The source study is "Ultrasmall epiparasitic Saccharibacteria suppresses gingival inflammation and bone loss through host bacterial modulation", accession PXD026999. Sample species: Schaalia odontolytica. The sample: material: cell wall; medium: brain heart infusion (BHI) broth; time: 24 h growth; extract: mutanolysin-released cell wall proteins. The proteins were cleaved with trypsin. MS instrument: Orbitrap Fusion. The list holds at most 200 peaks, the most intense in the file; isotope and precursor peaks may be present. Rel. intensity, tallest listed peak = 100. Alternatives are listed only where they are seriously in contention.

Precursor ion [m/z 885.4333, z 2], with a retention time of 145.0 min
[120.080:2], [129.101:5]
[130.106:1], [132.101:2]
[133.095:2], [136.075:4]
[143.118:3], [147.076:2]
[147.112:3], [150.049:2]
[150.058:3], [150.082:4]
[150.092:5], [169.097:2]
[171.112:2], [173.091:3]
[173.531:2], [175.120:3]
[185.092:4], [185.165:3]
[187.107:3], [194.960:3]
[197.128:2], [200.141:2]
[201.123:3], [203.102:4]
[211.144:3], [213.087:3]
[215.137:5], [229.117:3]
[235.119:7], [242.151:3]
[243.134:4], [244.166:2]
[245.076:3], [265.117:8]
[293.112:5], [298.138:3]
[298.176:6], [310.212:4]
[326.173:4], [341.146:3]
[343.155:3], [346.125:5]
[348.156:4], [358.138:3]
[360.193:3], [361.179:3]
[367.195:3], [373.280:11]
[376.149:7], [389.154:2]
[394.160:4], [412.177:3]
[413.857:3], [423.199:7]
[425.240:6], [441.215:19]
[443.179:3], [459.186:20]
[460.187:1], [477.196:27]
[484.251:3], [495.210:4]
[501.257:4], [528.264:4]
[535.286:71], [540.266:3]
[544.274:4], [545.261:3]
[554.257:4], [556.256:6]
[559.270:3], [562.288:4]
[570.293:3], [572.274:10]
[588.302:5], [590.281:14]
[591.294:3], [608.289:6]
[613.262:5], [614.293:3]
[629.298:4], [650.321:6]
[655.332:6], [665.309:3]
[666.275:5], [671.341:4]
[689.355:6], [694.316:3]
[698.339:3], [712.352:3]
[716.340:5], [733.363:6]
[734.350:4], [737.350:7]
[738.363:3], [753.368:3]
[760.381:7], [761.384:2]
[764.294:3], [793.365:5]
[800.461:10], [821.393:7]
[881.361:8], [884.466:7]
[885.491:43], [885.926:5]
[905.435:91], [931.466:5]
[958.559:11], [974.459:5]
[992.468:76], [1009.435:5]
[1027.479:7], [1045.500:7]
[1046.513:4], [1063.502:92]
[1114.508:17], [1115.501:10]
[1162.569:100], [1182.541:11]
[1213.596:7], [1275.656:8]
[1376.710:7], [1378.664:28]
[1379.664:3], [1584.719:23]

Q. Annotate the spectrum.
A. 129.101 is y1-H2O; 130.106 is y1-H2O isotope; 136.075 is immonium Y; 143.118 is internal VA-CO; 147.112 is y1; 169.097 is internal PA; 171.112 is internal VA; 185.092 is internal SP; 197.128 is internal TI-H2O; 203.102 is internal TT; 213.087 is internal DP; 215.137 is internal TI; 265.117 is a2; 293.112 is b2; 341.146 is internal DPAG; 367.195 is y3; 376.149 is b3-H2O; 394.160 is b3; 477.196 is b4-H2O; 495.210 is b4; 535.286 is y5; 590.281 is b5-H2O; 608.289 is b5; 650.321 is y6; 689.355 is b6-H2O; 737.350 is y7; 760.381 is b7-H2O; 761.384 is b7-H2O isotope; 905.435 is y9; 974.459 is y10-H2O; 992.468 is y10; 1045.500 is y11-H2O; 1063.502 is y11; 1162.569 is y12; 1275.656 is y13; 1376.710 is y14

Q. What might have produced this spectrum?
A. EYTTIVASPASDPAGYK, 99%

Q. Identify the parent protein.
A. ATP synthase subunit alpha (atpA, A0A6N2T8H2), residues 232 to 248.

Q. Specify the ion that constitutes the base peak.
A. The ion y12 accounts for m/z 1162.569: the last 12 residues (VASPASDPAGYK), charge 1+.

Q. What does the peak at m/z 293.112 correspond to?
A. The signal at m/z 293.112 is annotated b2: the first 2 residues (EY), charge 1+.

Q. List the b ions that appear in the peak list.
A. b2, b3, b4 and b5.